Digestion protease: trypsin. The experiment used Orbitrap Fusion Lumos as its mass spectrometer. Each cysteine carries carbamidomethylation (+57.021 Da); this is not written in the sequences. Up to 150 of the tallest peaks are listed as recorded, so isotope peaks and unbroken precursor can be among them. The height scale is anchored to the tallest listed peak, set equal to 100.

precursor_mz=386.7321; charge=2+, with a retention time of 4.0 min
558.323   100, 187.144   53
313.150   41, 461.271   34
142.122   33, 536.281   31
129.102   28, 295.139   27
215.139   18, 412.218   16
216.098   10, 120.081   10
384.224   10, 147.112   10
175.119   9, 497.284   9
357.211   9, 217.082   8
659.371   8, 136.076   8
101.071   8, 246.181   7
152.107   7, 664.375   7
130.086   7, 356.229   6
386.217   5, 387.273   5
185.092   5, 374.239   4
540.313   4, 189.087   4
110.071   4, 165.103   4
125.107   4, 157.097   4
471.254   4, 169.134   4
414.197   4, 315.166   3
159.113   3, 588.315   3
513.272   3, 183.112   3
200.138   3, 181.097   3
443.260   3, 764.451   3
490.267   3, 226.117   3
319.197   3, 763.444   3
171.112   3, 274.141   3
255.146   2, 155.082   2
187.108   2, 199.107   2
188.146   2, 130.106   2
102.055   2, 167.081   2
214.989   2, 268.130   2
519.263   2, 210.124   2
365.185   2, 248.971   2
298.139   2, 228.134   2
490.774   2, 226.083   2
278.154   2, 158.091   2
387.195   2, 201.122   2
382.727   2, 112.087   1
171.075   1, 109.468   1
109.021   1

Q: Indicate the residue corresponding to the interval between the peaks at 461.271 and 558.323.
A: Peak-to-peak difference 97.052; matches proline (P), residue mass 97.053.

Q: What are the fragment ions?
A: y1 +K 147.112; y2 +V 246.181; y3 +Q 374.239; y4 +S 461.271; y5 +P 558.323; y6 +T 659.371; b2 +IT 215.139; y1-H2O 129.102; y1-NH3 130.086; y3-H2O 356.229; y3-NH3 357.211; y4-H2O 443.260; y5-H2O 540.313; a2 187.144; internal PSQ-H2O 295.139; internal PSQ 313.150; internal SQV 315.166; internal PSQV 412.218; internal TPSQ 414.197; imm Q 101.071; y1-H2O M+1 130.106; a2 M+1 188.146

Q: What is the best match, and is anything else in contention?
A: ITPSQVK (high, 85%) / LTPSQVK (very low, 10%)

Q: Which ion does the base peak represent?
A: Identity of m/z 558.323: y5 - the last 5 residues (PSQVK), charge 1+.

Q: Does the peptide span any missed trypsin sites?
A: No missed sites.

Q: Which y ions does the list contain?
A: y1, y2, y3, y4, y5 and y6.